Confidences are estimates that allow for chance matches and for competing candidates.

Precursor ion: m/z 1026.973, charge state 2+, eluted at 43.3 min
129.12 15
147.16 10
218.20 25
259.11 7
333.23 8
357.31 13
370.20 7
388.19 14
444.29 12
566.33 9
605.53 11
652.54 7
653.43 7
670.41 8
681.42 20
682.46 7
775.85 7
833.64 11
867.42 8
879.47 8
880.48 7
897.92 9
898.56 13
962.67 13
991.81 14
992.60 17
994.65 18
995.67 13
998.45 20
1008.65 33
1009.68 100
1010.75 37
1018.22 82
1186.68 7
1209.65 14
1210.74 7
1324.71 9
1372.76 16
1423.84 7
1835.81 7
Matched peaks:
147.16 y(1)
218.20 y(2)
333.23 y(3)
681.42 y(6)
867.42 y(8)
1209.65 y(11)
605.53 y(11)(2+)
1324.71 y(12)
1423.84 y(13)
833.64 y(15)(2+)
897.92 y(16)(2+)
962.67 y(17)(2+)
259.11 b(2)
388.19 b(3)
1186.68 b(10)
1372.76 b(12)
1835.81 b(16)
129.12 y(1)-18
370.20 b(3)-18
1018.22 p-18(2+)
682.46 y(6) iso1
1210.74 y(11) iso1
Sequence: EEEIEVDSRVADNSFDAK, probability 99%
Elemental formula: C85H133N23O36
Bonds covered: 11 of 17
Order not fixed by the main ion series: I4-E5, S8-V10, A11-D12, N13-F15

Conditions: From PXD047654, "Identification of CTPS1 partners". The specimen is from Homo sapiens. Experimental condition: strain: HEK293T; material: cells; extract: GFP-Trap immunoprecipitate, on-bead tryptic digest. Protease used: trypsin. The instrument was Orbitrap Fusion, and the fragmentation method was HCD. Fragments were measured at unit resolution, so match them within 0.5 m/z.